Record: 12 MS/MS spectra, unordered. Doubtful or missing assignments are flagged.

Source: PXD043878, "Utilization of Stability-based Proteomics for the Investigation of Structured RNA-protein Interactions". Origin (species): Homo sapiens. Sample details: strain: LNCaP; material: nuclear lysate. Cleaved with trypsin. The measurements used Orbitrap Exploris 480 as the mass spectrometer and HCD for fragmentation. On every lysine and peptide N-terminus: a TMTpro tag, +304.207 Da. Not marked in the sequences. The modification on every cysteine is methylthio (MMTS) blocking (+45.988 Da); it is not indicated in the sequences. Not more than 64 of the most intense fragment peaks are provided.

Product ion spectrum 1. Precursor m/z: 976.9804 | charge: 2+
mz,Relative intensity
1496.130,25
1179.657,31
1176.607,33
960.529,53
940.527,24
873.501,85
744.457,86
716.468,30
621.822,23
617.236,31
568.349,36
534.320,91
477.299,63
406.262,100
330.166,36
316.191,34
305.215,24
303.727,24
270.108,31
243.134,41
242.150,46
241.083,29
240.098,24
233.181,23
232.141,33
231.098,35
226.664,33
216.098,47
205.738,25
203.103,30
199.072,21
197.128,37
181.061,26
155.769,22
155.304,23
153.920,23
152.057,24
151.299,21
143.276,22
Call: TAGPLESSETEEASQL (prob. 90%)
Mass error: -4.3 ppm
Bond coverage: 7 of 15
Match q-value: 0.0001
Neutral mass: 1951.946 Da
Matched peaks: 406.262 = b1+, 534.320 = b3+, 744.457 = b5+, 873.501 = b6+, 477.299 = b2+, 960.529 = b7+, 216.098 = internal-SQ, 242.150 = y2-H2O+, 243.134 = y2-NH3+, 330.166 = y3-NH3+, 231.098 = internal-ET, 1176.607 = b9+, 203.103 = internal-ET-CO, 716.468 = a5+, 305.215 = cleaved tag

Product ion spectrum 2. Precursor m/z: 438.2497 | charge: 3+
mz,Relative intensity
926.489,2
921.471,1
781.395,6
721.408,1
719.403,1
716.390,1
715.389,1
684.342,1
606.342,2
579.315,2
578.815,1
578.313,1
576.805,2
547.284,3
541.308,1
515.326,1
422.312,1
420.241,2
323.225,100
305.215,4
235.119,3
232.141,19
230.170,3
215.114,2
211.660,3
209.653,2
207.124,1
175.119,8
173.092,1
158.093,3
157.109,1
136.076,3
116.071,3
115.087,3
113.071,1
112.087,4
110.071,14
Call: ARPHSIDGR (prob. 99%)
Mass error: -4.5 ppm
Bond coverage: 5 of 8
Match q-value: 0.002
Neutral mass: 1311.727 Da
Matched peaks: 232.141 = y2+, 110.071 = immonium H, 175.119 = y1+, 781.395 = y7+, 305.215 = cleaved tag, 112.087 = immonium R-NH3, 158.093 = y1-NH3+, 547.284 = y5+, 215.114 = y2-NH3+, 515.326 = b2-NH3+, 541.308 = b7++, 684.342 = y6+, 157.109 = y1-H2O+

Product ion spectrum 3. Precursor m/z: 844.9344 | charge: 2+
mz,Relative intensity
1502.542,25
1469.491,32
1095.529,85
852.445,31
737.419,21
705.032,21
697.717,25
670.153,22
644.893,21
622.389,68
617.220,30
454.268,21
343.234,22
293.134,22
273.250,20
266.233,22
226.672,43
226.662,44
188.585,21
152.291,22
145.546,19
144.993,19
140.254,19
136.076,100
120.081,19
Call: FGIDDQDYLVSL (prob. 65%)
Neutral mass: 1687.854 Da
Matched peaks: 136.076 = immonium Y, 1095.529 = b7+, 622.389 = b3+, 852.445 = b5+, 737.419 = b4+, 120.081 = immonium F

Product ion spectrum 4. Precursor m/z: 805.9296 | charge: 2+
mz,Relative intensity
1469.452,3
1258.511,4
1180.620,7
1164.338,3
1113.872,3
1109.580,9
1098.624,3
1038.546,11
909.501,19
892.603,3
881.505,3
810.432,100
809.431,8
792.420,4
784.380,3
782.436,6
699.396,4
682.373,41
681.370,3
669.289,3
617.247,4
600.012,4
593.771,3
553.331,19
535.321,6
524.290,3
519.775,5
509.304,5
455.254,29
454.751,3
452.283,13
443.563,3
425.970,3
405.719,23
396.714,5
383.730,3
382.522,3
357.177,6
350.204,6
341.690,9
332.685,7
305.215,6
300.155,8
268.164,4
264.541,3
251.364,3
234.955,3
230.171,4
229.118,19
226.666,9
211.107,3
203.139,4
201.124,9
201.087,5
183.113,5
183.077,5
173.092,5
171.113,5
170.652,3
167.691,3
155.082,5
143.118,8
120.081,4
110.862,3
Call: FTEQVEAAVEAL (prob. 99%)
Mass error: -4.8 ppm
Bond coverage: 9 of 11
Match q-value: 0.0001
Neutral mass: 1609.845 Da
Matched peaks: 810.432 = b4+, 682.373 = b3+, 909.501 = b5+, 553.331 = b2+, 229.118 = internal-VE, 452.283 = b1+, 1038.546 = b6+, 201.124 = internal-VE-CO, 1109.580 = b7+, 300.155 = internal-VEA, 143.118 = internal-AV-CO, 1180.620 = b8+, 357.177 = internal-EQV, 305.215 = cleaved tag, 782.436 = a4+, 535.321 = b2-H2O+, 201.087 = internal-EA, 173.092 = internal-EA-CO, 171.113 = internal-AV, 183.077 = internal-EA-H2O, 203.139 = y2+, 792.420 = b4-H2O+, 120.081 = immonium F, 211.107 = internal-VE-H2O, 881.505 = a5+

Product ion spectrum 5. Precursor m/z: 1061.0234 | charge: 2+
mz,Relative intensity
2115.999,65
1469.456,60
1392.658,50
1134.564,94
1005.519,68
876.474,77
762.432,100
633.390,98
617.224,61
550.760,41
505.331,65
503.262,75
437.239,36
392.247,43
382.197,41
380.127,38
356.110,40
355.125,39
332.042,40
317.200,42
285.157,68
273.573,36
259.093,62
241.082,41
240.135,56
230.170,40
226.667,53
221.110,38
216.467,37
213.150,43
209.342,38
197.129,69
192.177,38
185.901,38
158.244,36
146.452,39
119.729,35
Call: SLQENEEEEIGNLELA (prob. 99%)
Mass error: -5.8 ppm
Bond coverage: 8 of 15
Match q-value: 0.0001
Neutral mass: 2120.032 Da
Matched peaks: 762.432 = b4+, 633.390 = b3+, 1134.564 = b7+, 876.474 = b5+, 1005.519 = b6+, 285.157 = internal-IGN, 505.331 = b2+, 1392.658 = b9+, 392.247 = b1+

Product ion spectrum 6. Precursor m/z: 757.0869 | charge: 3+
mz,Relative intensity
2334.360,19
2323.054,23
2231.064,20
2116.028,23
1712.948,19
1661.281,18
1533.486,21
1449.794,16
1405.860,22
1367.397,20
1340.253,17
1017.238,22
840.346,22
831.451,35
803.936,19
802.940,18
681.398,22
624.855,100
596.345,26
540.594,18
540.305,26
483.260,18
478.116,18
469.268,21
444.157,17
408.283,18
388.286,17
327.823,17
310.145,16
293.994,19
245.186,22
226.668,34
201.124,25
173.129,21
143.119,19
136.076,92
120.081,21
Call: RNDFQLIGIQDGYLSLL (prob. 90%)
Mass error: -2.2 ppm
Bond coverage: 7 of 16
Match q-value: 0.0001
Neutral mass: 2268.239 Da
Matched peaks: 624.855 = b8++, 136.076 = immonium Y, 831.451 = b12++, 596.345 = b7++, 245.186 = y2+, 681.398 = b9++, 120.081 = immonium F, 802.940 = b11++, 483.260 = b5++

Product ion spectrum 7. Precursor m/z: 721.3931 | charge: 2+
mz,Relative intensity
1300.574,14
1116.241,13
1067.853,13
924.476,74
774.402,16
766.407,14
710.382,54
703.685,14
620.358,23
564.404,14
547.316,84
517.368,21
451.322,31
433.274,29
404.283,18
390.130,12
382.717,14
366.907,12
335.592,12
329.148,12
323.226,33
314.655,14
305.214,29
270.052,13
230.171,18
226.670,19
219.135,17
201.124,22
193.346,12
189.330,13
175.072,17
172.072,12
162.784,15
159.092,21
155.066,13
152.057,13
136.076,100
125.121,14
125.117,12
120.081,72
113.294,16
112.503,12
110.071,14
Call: QNYVDLVSSL (prob. 98%)
Mass error: -4.7 ppm
Bond coverage: 5 of 9
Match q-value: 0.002
Neutral mass: 1440.772 Da
Matched peaks: 136.076 = immonium Y, 547.316 = b2+, 924.476 = b5+, 710.382 = b3+, 305.214 = cleaved tag, 433.274 = b1+, 201.124 = y2-H2O+, 219.135 = y2+

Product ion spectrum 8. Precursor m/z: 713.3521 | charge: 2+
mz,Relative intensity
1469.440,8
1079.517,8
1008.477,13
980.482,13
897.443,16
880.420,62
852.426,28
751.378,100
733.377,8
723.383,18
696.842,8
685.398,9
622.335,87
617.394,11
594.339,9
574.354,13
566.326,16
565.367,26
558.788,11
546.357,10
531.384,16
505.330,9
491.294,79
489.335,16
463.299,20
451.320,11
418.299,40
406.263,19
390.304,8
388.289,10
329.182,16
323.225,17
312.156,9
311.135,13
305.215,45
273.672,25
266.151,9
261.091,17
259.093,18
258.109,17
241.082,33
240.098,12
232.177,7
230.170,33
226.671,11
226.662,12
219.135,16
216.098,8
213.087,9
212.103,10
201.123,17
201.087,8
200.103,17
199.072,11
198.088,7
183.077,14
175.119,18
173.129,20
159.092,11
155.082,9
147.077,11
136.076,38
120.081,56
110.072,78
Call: WMEEQAQSL (prob. 99%)
Mass error: -2.4 ppm
Bond coverage: 7 of 8
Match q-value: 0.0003
Neutral mass: 1424.690 Da
Matched peaks: 751.378 = b3+, 622.335 = b2+, 491.294 = b1+, 880.420 = b4+, 305.215 = cleaved tag, 852.426 = a4+, 463.299 = a1+, 723.383 = a3+, 201.123 = y2-H2O+, 329.182 = y3-H2O+, 219.135 = y2+, 1008.477 = b5+, 980.482 = a5+, 159.092 = immonium W, 594.339 = a2+, 1079.517 = b6+

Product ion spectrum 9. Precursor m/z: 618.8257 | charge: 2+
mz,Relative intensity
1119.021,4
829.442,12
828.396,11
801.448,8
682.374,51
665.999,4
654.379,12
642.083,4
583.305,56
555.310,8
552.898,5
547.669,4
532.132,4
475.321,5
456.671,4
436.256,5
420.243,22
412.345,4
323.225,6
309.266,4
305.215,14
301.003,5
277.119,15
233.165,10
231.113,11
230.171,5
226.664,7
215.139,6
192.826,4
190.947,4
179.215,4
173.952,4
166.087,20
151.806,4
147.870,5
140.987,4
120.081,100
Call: DYVFIEF (prob. 95%)
Mass error: -2.5 ppm
Bond coverage: 5 of 6
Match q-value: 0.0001
Neutral mass: 1235.637 Da
Matched peaks: 120.081 = immonium F, 583.305 = b2+, 682.374 = b3+, 420.243 = b1+, 166.087 = y1+, 277.119 = y2-H2O+, 305.215 = cleaved tag, 829.442 = b4+, 654.379 = a3+, 801.448 = a4+, 555.310 = a2+

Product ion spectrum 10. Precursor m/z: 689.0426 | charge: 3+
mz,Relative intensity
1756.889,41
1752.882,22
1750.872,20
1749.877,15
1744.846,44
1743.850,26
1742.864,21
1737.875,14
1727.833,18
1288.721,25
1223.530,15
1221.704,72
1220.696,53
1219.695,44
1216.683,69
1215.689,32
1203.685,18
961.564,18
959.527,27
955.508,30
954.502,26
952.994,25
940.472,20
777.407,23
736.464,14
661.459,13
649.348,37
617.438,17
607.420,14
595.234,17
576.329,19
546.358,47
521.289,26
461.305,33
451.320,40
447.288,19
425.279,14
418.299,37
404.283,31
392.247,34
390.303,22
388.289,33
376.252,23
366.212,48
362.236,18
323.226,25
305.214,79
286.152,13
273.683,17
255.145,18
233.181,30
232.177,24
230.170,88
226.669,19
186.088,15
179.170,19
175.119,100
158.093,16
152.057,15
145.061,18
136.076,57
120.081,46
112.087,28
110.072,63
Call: SEQQYFEIEKR (prob. 99%)
Mass error: -3.7 ppm
Bond coverage: 9 of 10
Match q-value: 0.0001
Neutral mass: 2064.106 Da
Matched peaks: 175.119 = y1+, 305.214 = cleaved tag, 136.076 = immonium Y, 120.081 = immonium F, 649.348 = b3+, 392.247 = b1+, 112.087 = immonium R-NH3, 521.289 = b2+, 1288.721 = y7+, 777.407 = b4+, 940.472 = b5+, 961.564 = y5-NH3+, 158.093 = y1-NH3+, 425.279 = y4++, 607.420 = y2+, 736.464 = y3+

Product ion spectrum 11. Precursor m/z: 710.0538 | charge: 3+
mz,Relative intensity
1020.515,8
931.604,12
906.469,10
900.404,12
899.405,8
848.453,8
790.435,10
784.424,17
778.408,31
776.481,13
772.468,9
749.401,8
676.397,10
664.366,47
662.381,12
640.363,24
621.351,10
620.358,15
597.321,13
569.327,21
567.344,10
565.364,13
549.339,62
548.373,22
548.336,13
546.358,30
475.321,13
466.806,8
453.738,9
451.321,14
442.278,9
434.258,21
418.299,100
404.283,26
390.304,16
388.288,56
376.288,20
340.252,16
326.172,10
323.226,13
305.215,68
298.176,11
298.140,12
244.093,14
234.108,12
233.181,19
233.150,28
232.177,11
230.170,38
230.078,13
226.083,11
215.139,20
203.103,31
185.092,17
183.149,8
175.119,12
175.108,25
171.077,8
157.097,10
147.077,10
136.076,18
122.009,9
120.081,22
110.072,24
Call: LMDNQNKDQVTTL (prob. 99%)
Mass error: -4.5 ppm
Bond coverage: 9 of 12
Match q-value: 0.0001
Neutral mass: 2127.140 Da
Matched peaks: 418.299 = b1+, 305.215 = cleaved tag, 549.339 = b2+, 664.366 = b3+, 778.408 = b4+, 233.150 = y2+, 215.139 = y2-H2O+, 784.424 = b8++, 390.304 = a1+, 662.381 = internal-NKD, 906.469 = b5+, 676.397 = internal-KDQ, 790.435 = internal-QNKD, 848.453 = b9++, 1020.515 = b6+

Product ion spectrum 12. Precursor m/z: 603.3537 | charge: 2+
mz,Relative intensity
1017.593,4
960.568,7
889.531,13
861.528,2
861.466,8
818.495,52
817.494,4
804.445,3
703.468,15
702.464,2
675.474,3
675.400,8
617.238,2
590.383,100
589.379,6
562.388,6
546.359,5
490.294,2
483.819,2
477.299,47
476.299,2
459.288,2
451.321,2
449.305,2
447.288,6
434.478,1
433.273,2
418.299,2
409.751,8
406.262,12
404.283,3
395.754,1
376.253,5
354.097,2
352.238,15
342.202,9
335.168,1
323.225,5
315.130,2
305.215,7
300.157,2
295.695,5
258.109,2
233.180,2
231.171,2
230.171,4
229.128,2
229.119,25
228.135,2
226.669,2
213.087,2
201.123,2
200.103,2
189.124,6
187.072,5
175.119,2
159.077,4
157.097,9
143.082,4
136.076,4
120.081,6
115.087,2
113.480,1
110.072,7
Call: TALLDAAGVA (prob. 99%)
Mass error: -4.9 ppm
Bond coverage: 8 of 9
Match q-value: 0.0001
Neutral mass: 1204.693 Da
Matched peaks: 590.383 = b3+, 818.495 = b5+, 477.299 = b2+, 229.119 = internal-LD, 703.468 = b4+, 889.531 = b6+, 406.262 = b1+, 342.202 = internal-LLD, 157.097 = internal-GV, 305.215 = cleaved tag, 960.568 = b7+, 189.124 = y2+, 562.388 = a3+, 187.072 = internal-DA, 1017.593 = b8+, 159.077 = internal-DA-CO, 143.082 = internal-AA, 675.474 = a4+, 459.288 = b2-H2O+, 201.123 = internal-LD-CO, 228.135 = y3-H2O+, 200.103 = internal-AAG, 258.109 = internal-DAA, 315.130 = internal-DAAG, 115.087 = internal-AA-CO, 449.305 = a2+, 300.157 = internal-LDA